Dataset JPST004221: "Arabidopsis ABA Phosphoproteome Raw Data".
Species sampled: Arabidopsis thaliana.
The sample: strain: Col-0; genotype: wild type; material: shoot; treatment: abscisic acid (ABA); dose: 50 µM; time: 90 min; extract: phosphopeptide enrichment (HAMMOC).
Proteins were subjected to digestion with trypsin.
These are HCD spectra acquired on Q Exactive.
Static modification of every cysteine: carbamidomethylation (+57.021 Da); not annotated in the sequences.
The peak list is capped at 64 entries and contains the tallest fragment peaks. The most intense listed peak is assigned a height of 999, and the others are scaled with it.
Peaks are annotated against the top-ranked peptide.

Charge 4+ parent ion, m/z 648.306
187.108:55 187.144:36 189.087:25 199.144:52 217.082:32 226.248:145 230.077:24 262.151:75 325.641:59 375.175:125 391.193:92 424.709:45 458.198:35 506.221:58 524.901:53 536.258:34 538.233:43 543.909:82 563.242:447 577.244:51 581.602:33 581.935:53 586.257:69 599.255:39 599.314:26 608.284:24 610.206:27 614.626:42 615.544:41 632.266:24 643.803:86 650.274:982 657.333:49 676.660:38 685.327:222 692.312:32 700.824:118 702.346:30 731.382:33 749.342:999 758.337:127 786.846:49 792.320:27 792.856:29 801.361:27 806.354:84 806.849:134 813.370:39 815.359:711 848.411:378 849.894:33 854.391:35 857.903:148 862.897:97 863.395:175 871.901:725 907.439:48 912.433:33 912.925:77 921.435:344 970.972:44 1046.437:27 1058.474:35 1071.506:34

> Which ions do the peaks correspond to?
262.151 y2+
391.193 y3+
506.221 y4+
563.242 y5+
650.274 y6+
325.641 y6++
749.342 y7+
375.175 y7++
848.411 y8+
424.709 y8++
458.198 b4+
586.257 b5+
685.327 b6+
1071.506 b9+
536.258 b9++
608.284 b11++
643.803 b12++
700.824 b13++
758.337 b14++
786.846 b15++
524.901 b15+++
815.359 b16++
543.909 b16+++
871.901 b17++
581.602 b17+++
921.435 b18++
614.626 b18+++
970.972 b19++
676.660 b20+++
632.266 y6-H2O+
692.312 b13-NH3++
806.354 b16-H2O++
806.849 b16-NH3++
862.897 b17-H2O++
863.395 b17-NH3++
912.433 b18-H2O++
912.925 b18-NH3++
657.333 a6+
187.108 int. VS
189.087 int. ES-CO
199.144 int. VV
217.082 int. ES
230.077 int. NN(deam)
581.935 b17+++ isotope

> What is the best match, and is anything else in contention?
RGDEQVKEESGANN(deam)GGLVVSGDESR
Probability correct: 0.98

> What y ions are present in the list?
y2, y3, y4, y5, y6, y7 and y8.

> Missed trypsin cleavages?
The missed-cleavage count is 2, with no cut after R1 and K7.